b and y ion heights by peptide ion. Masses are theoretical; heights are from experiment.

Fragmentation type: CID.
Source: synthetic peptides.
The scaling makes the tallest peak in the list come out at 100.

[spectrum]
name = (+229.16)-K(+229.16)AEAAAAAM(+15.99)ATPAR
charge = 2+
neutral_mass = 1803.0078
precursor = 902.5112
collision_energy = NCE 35
| Mass | Relative intensity | label |
| :-: | :-: | :-: |
| 343.21 | 36.0 | y(3) |
| 367.19 | 1.0 | y(7)(2+) |
| 444.26 | 13.0 | y(4) |
| 515.29 | 17.0 | y(5) |
| 536.33 | 19.0 | b(7)(2+) |
| 571.85 | 24.0 | b(8)(2+) |
| 587.43 | 96.0 | b(1) |
| 609.30 | 4.0 | y(13)(2+) |
| 645.37 | 18.0 | b(9)(2+) |
| 658.47 | 36.0 | b(2) |
| 662.33 | 4.0 | y(6) |
| 680.89 | 22.0 | b(10)(2+) |
| 731.41 | 29.0 | b(11)(2+) |
| 733.37 | 10.0 | y(7) |
| 779.94 | 4.0 | b(12)(2+) |
| 787.51 | 100.0 | b(3) |
| 804.40 | 15.0 | y(8) |
| 815.46 | 11.0 | b(13)(2+) |
| 858.54 | 71.0 | b(4) |
| 875.44 | 21.0 | y(9) |
| 929.58 | 34.0 | b(5) |
| 946.48 | 13.0 | y(10) |
| 1000.62 | 35.0 | b(6) |
| 1017.51 | 40.0 | y(11) |
| 1071.66 | 34.0 | b(7) |
| 1142.69 | 33.0 | b(8) |
| 1146.56 | 19.0 | y(12) |
| 1217.59 | 49.0 | y(13) |
| 1289.73 | 9.0 | b(9) |
| 1360.77 | 11.0 | b(10) |
| 1461.81 | 22.0 | b(11) |
| 1558.87 | 1.0 | b(12) |
| 1629.90 | 11.0 | b(13) |

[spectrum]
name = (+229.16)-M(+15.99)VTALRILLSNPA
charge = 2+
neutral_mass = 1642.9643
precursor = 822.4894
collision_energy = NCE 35
| Mass | Relative intensity | label |
| :-: | :-: | :-: |
| 301.15 | 6.7 | y(3) |
| 377.21 | 13.3 | b(1) |
| 388.18 | 4.4 | y(4) |
| 459.28 | 4.4 | b(6)(2+) |
| 476.27 | 6.7 | b(2) |
| 501.27 | 8.9 | y(5) |
| 515.82 | 2.2 | b(7)(2+) |
| 572.36 | 11.1 | b(8)(2+) |
| 577.32 | 6.7 | b(3) |
| 584.86 | 8.9 | y(11)(2+) |
| 614.35 | 4.4 | y(6) |
| 628.90 | 17.8 | b(9)(2+) |
| 648.36 | 13.3 | b(4) |
| 672.42 | 28.9 | b(10)(2+) |
| 727.43 | 11.1 | y(7) |
| 729.44 | 100.0 | b(11)(2+) |
| 761.44 | 11.1 | b(5) |
| 777.97 | 44.4 | b(12)(2+) |
| 883.54 | 13.3 | y(8) |
| 917.54 | 6.7 | b(6) |
| 996.62 | 13.3 | y(9) |
| 1030.63 | 6.7 | b(7) |
| 1067.66 | 22.2 | y(10) |
| 1143.71 | 13.3 | b(8) |
| 1168.70 | 37.8 | y(11) |
| 1256.80 | 15.6 | b(9) |
| 1267.77 | 31.1 | y(12) |
| 1343.83 | 8.9 | b(10) |
| 1457.87 | 22.2 | b(11) |

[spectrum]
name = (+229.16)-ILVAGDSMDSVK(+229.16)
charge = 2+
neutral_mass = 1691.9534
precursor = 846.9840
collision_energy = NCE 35
| Mass | Relative intensity | label |
| :-: | :-: | :-: |
| 343.25 | 35.0 | b(1) |
| 376.28 | 34.0 | y(1) |
| 456.34 | 53.0 | b(2) |
| 475.34 | 7.0 | y(2) |
| 555.41 | 57.0 | b(3) |
| 562.38 | 100.0 | y(3) |
| 626.44 | 38.0 | b(4) |
| 675.86 | 3.0 | y(11)(2+) |
| 677.40 | 11.0 | y(4) |
| 683.47 | 9.0 | b(5) |
| 798.49 | 72.0 | b(6) |
| 808.44 | 7.0 | y(5) |
| 885.52 | 7.0 | b(7) |
| 895.48 | 70.0 | y(6) |
| 1010.50 | 10.0 | y(7) |
| 1016.56 | 5.0 | b(8) |
| 1067.52 | 48.0 | y(8) |
| 1131.59 | 72.0 | b(9) |
| 1138.56 | 64.0 | y(9) |
| 1218.62 | 8.0 | b(10) |
| 1237.63 | 33.0 | y(10) |
| 1317.69 | 10.0 | b(11) |
| 1350.71 | 38.0 | y(11) |

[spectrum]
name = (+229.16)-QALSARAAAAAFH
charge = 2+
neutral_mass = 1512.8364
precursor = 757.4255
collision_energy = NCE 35
| Mass | Relative intensity | label |
| :-: | :-: | :-: |
| 303.15 | 8.0 | y(2) |
| 329.67 | 1.0 | y(7)(2+) |
| 358.23 | 6.0 | b(1) |
| 374.18 | 6.0 | y(3) |
| 429.27 | 7.0 | b(2) |
| 445.22 | 3.0 | y(4) |
| 464.28 | 1.0 | b(7)(2+) |
| 499.80 | 2.0 | b(8)(2+) |
| 516.26 | 4.0 | y(5) |
| 535.32 | 3.0 | b(9)(2+) |
| 542.35 | 8.0 | b(3) |
| 543.30 | 2.0 | y(11)(2+) |
| 570.84 | 11.0 | b(10)(2+) |
| 578.81 | 1.0 | y(12)(2+) |
| 587.29 | 3.0 | y(6) |
| 606.36 | 46.0 | b(11)(2+) |
| 629.38 | 6.0 | b(4) |
| 658.33 | 11.0 | y(7) |
| 679.89 | 100.0 | b(12)(2+) |
| 700.42 | 5.0 | b(5) |
| 814.43 | 3.0 | y(8) |
| 856.52 | 4.0 | b(6) |
| 885.47 | 4.0 | y(9) |
| 927.56 | 2.0 | b(7) |
| 972.50 | 9.0 | y(10) |
| 998.59 | 6.0 | b(8) |
| 1069.63 | 8.0 | b(9) |
| 1085.59 | 5.0 | y(11) |
| 1140.67 | 7.0 | b(10) |
| 1156.62 | 9.0 | y(12) |
| 1211.71 | 22.0 | b(11) |
| 1358.77 | 48.0 | b(12) |

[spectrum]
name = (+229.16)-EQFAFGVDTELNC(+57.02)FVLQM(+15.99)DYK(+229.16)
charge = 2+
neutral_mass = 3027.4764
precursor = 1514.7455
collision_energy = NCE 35
| Mass | Relative intensity | label |
| :-: | :-: | :-: |
| 487.27 | 13.8 | b(2) |
| 539.34 | 48.3 | y(2) |
| 634.34 | 20.7 | b(3) |
| 654.37 | 10.3 | y(3) |
| 705.38 | 34.5 | b(4) |
| 801.40 | 6.9 | y(4) |
| 852.45 | 41.4 | b(5) |
| 909.47 | 24.1 | b(6) |
| 929.46 | 10.3 | y(5) |
| 1008.54 | 37.9 | b(7) |
| 1042.54 | 20.7 | y(6) |
| 1060.52 | 3.4 | y(15)(2+) |
| 1123.56 | 100.0 | b(8) |
| 1141.61 | 6.9 | y(7) |
| 1198.08 | 6.9 | y(18)(2+) |
| 1224.61 | 20.7 | b(9) |
| 1271.61 | 6.9 | y(19)(2+) |
| 1288.68 | 10.3 | y(8) |
| 1335.64 | 6.9 | y(20)(2+) |
| 1353.65 | 31.0 | b(10) |
| 1448.71 | 13.8 | y(9) |
| 1466.74 | 31.0 | b(11) |
| 1562.75 | 13.8 | y(10) |
| 1580.78 | 17.2 | b(12) |
| 1675.84 | 13.8 | y(11) |
| 1740.81 | 13.8 | b(13) |
| 1887.88 | 13.8 | b(14) |
| 1905.93 | 31.0 | y(13) |
| 1986.95 | 31.0 | b(15) |

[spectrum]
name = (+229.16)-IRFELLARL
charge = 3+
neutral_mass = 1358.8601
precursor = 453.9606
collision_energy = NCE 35
| Mass | Relative intensity | label |
| :-: | :-: | :-: |
| 250.18 | 50.0 | b(2)(2+) |
| 359.24 | 50.0 | y(3) |
| 388.24 | 100.0 | b(4)(2+) |
| 472.32 | 100.0 | y(4) |
| 501.32 | 50.0 | b(6)(2+) |
| 536.84 | 75.0 | b(7)(2+) |
| 585.41 | 75.0 | y(5) |

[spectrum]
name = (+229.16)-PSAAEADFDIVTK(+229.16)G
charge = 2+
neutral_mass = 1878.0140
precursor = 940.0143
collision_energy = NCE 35
| Mass | Relative intensity | label |
| :-: | :-: | :-: |
| 414.26 | 13.0 | b(2) |
| 433.30 | 13.0 | y(2) |
| 485.29 | 17.0 | b(3) |
| 504.80 | 1.0 | y(7)(2+) |
| 534.34 | 30.0 | y(3) |
| 556.33 | 25.0 | b(4) |
| 562.31 | 1.0 | y(8)(2+) |
| 597.83 | 3.0 | y(9)(2+) |
| 633.41 | 19.0 | y(4) |
| 662.35 | 11.0 | y(10)(2+) |
| 685.37 | 39.0 | b(5) |
| 733.39 | 3.0 | y(12)(2+) |
| 746.50 | 65.0 | y(5) |
| 756.41 | 20.0 | b(6) |
| 776.91 | 7.0 | y(13)(2+) |
| 861.52 | 26.0 | y(6) |
| 871.44 | 88.0 | b(7) |
| 902.50 | 100.0 | b(13)(2+) |
| 1008.59 | 58.0 | y(7) |
| 1018.50 | 11.0 | b(8) |
| 1123.62 | 19.0 | y(8) |
| 1133.53 | 62.0 | b(9) |
| 1194.66 | 26.0 | y(9) |
| 1246.62 | 18.0 | b(10) |
| 1323.70 | 15.0 | y(10) |
| 1345.68 | 17.0 | b(11) |
| 1394.74 | 13.0 | y(11) |
| 1446.73 | 5.0 | b(12) |
| 1465.77 | 6.0 | y(12) |
| 1552.81 | 5.0 | y(13) |

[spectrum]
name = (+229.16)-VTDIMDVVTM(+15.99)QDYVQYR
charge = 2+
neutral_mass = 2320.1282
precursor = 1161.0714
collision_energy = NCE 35
| Mass | Relative intensity | label |
| :-: | :-: | :-: |
| 430.29 | 3.7 | b(2) |
| 466.24 | 3.7 | y(3) |
| 545.31 | 62.9 | b(3) |
| 565.31 | 3.7 | y(4) |
| 658.40 | 22.2 | b(4) |
| 659.81 | 3.7 | y(10)(2+) |
| 728.37 | 70.4 | y(5) |
| 789.44 | 18.5 | b(5) |
| 843.40 | 11.1 | y(6) |
| 904.46 | 100.0 | b(6) |
| 971.46 | 18.5 | y(7) |
| 1003.53 | 40.7 | b(7) |
| 1102.60 | 48.1 | b(8) |
| 1118.49 | 14.8 | y(8) |
| 1203.65 | 14.8 | b(9) |
| 1219.54 | 18.5 | y(9) |
| 1318.61 | 14.8 | y(10) |
| 1350.68 | 3.7 | b(10) |
| 1417.68 | 29.6 | y(11) |
| 1532.70 | 7.4 | y(12) |
| 1593.77 | 14.8 | b(12) |
| 1663.75 | 11.1 | y(13) |
| 1776.83 | 18.5 | y(14) |
| 1855.90 | 3.7 | b(14) |
| 1992.90 | 3.7 | y(16) |